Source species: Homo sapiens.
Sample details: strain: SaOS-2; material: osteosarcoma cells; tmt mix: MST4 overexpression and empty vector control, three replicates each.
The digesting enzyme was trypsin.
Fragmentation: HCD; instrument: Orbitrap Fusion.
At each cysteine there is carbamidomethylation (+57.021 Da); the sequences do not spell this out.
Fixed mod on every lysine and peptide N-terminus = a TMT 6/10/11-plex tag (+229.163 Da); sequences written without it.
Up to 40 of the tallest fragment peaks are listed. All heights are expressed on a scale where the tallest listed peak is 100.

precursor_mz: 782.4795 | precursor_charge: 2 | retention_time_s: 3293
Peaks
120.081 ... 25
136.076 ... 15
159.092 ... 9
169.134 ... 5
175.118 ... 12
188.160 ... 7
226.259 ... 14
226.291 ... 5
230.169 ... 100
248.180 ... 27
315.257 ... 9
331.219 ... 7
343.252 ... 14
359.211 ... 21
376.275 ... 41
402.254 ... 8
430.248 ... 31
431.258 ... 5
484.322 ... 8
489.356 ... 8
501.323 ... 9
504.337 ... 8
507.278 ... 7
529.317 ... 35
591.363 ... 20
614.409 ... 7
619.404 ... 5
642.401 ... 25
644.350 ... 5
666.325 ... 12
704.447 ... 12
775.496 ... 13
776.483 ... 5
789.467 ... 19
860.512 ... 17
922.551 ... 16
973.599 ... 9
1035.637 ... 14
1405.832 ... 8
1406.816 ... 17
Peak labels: 376.275: y1, 504.337: y2, 591.363: y3, 704.447: y4, 775.496: y5, 922.551: y6, 1035.637: y7, 359.211: b1, 430.248: b2, 529.317: b3, 642.401: b4, 789.467: b5, 860.512: b6, 973.599: b7, 331.219: a1, 402.254: a2, 501.323: a3, 614.409: a4, 120.081: Imm-F, 230.169: tag ion
Call: EAVLFALSQK
Confidence: 99%
PTMs: only the fixed ones
Calculated monoisotopic mass: 1562.9438 Da
Error: +0.4 ppm
Intensity explained: 69%
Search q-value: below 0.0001
From protein: DNA-binding protein SMUBP-2 (IGHMBP2, P38935)
Location: 198-207
Taxon: Homo sapiens
Order taken from the database: none